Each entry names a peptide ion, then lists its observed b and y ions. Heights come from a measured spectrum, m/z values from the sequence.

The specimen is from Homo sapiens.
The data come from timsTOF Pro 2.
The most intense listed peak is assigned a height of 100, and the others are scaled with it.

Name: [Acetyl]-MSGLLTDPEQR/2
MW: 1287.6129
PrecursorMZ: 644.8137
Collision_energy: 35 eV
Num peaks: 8
261.090 95 b2
432.220 77 y3
644.300 54 y5
645.328 63 b6
745.348 14 y6
858.432 100 y7
971.516 35 y8
1028.537 6 y9

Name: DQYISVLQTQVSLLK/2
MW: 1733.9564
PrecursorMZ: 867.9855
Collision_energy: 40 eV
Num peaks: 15
244.093 65 b2
260.197 46 y2
407.156 100 b3
460.313 39 y4
520.240 75 b4
559.381 23 y5
687.440 18 y6
706.341 34 b6
788.488 19 y7
819.425 44 b7
916.546 36 y8
1029.630 41 y9
1128.699 49 y10
1215.731 38 y11
1491.878 10 y13

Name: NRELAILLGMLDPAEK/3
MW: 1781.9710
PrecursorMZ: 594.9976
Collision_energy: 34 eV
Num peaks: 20
276.155 33 y2
347.193 23 y3
400.194 59 b3
405.745 36 b7++
444.245 58 y4
462.287 11 b8++
513.278 33 b4
556.318 19 b10++
559.272 45 y5
584.315 78 b5
672.356 28 y6
697.399 100 b6
754.419 20 b14++
803.397 16 y7
810.483 63 b7
860.418 55 y8
923.567 32 b8
973.502 15 y9
980.589 26 b9
1086.586 10 y10

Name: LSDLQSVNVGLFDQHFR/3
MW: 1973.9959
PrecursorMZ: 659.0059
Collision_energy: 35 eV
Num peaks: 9
201.123 85 b2
316.150 92 b3
425.204 82 y6++
587.305 54 y4
702.332 23 y5
849.400 45 y6
962.484 36 y7
1019.506 100 y8
1418.718 25 y12

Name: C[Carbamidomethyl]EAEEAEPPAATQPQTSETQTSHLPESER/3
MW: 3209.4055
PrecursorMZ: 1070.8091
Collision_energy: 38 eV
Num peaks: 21
290.081 41 b2
361.118 41 b3
391.194 35 y3
490.160 58 b4
617.289 45 y5
619.203 52 b5
642.813 70 y11++
690.240 100 b6
750.850 37 y13++
801.374 70 y14++
819.283 54 b7
913.929 75 y16++
916.335 43 b8
1028.483 44 y18++
1064.001 47 y19++
1084.425 42 b10
1155.462 18 b11
1196.572 35 y22++
1261.094 45 y23++
1296.612 62 y24++
1384.568 20 b13

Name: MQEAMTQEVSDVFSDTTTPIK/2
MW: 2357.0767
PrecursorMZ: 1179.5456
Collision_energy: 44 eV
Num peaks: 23
357.250 100 y3
389.149 69 b3
458.297 84 y4
460.186 37 b4
559.345 44 y5
591.227 52 b5
660.393 58 y6
692.274 25 b6
775.420 50 y7
820.333 13 b7
862.452 35 y8
949.375 42 b8
1009.520 23 y9
1048.444 94 b9
1108.589 34 y10
1135.476 22 b10
1223.615 28 y11
1310.647 14 y12
1349.571 56 b12
1409.716 22 y13
1496.640 39 b13
1538.758 16 y14
1666.817 31 y15

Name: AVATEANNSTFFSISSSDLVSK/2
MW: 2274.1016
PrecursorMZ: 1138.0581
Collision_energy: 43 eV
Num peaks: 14
543.277 67 b6
648.356 38 y6
657.320 81 b7
735.388 100 y7
771.363 72 b8
822.420 66 y8
858.395 71 b9
935.504 51 y9
959.443 11 b10
1022.536 62 y10
1106.511 37 b11
1169.605 37 y11
1253.580 46 b12
1316.673 72 y12

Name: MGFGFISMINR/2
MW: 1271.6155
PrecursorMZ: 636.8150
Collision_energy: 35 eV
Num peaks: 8
289.162 99 y2
402.246 59 y3
533.286 52 y4
620.318 100 y5
733.403 65 y6
880.471 72 y7
937.492 57 y8
1141.582 53 y10

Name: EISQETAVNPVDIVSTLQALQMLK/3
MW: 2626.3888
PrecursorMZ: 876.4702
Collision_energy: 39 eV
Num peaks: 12
519.296 49 y4
632.380 84 y5
672.900 100 y12++
703.417 66 y6
759.352 25 b7
828.474 39 y15++
831.476 95 y7
858.420 75 b8
972.463 58 b9
1069.516 25 b10
1132.639 14 y10
1459.819 38 y13

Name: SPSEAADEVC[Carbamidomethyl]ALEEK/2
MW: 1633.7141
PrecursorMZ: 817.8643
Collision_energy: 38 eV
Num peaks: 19
272.124 43 b3
401.167 81 b4
405.198 68 y3
472.204 100 b5
518.282 50 y4
543.241 24 b6
589.319 33 y5
658.268 12 b7
749.350 84 y6
787.310 21 b8
848.418 41 y7
886.379 33 b9
977.461 37 y8
1046.410 49 b10
1092.488 81 y9
1163.525 52 y10
1234.562 56 y11
1363.605 54 y12
1488.616 41 b14

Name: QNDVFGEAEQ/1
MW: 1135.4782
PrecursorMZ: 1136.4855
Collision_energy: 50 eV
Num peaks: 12
276.119 73 y2
457.204 89 b4
533.220 72 y5
604.273 63 b5
661.294 100 b6
680.289 83 y6
779.357 33 y7
790.337 80 b7
861.374 47 b8
894.384 68 y8
990.416 62 b9
1008.427 19 y9

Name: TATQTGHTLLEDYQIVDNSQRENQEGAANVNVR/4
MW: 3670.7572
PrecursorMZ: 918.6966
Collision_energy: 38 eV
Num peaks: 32
503.246 5 b5
529.273 41 y10++
586.294 56 y11++
601.342 47 y5
634.810 39 b12++
672.379 34 y6
697.326 24 b7
716.341 44 b13++
743.416 22 y7
780.370 36 b14++
800.437 55 y8
836.912 59 b15++
886.447 23 b16++
893.433 33 y16++
911.458 28 b9
929.480 30 y9
950.946 40 y17++
1000.481 53 y18++
1000.982 38 b18++
1024.542 30 b10
1044.498 36 b19++
1057.023 33 y19++
1057.538 54 y10
1108.527 37 b20++
1121.052 95 y20++
1153.585 100 b11
1202.584 22 y21++
1251.099 33 b22++
1260.097 14 y22++
1268.612 21 b12
1300.624 25 y12
1308.120 30 b23++

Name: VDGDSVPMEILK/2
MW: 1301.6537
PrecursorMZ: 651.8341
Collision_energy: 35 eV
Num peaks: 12
260.197 89 y2
373.281 79 y3
387.151 29 b4
474.183 49 b5
633.364 52 y5
730.417 100 y6
829.485 10 y7
916.517 31 y8
1031.544 67 y9
1088.566 34 y10
1156.555 29 b11
1203.593 11 y11